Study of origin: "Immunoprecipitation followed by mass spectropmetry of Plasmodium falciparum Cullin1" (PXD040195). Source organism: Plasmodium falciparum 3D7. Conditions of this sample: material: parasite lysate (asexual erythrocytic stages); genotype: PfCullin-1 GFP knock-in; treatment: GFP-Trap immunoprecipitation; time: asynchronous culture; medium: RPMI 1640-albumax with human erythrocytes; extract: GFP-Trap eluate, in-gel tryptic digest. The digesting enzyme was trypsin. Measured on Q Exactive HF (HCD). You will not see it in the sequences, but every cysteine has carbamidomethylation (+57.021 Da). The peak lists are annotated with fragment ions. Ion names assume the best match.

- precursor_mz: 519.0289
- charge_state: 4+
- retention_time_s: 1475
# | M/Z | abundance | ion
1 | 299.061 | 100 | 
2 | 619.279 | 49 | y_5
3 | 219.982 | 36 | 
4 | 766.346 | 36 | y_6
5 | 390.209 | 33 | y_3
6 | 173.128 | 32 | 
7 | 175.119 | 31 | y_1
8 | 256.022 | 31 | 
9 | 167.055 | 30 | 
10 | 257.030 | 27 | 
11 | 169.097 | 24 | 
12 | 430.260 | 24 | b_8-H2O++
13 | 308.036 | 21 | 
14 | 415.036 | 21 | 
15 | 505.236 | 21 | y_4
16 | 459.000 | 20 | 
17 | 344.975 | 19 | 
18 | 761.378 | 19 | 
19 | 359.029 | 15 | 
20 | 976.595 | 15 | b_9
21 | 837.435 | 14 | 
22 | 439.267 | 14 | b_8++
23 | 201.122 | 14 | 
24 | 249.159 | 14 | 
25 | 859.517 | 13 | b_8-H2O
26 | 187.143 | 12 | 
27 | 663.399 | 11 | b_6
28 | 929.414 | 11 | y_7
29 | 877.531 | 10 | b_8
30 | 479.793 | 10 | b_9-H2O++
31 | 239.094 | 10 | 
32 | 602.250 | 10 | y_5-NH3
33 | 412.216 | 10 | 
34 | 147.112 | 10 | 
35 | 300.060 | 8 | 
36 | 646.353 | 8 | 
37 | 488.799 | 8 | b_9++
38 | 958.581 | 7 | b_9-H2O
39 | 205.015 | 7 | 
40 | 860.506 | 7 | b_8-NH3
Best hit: KVHQAVITVPAYFNDSQR
Match probability: 0.99
Backbone bonds with an ion: 9 of 17; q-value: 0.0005; Source protein: Heat shock protein 70 (PF3D7_1134000, Q8II24); Species: Plasmodium falciparum; Observed mass: 2072.086 Da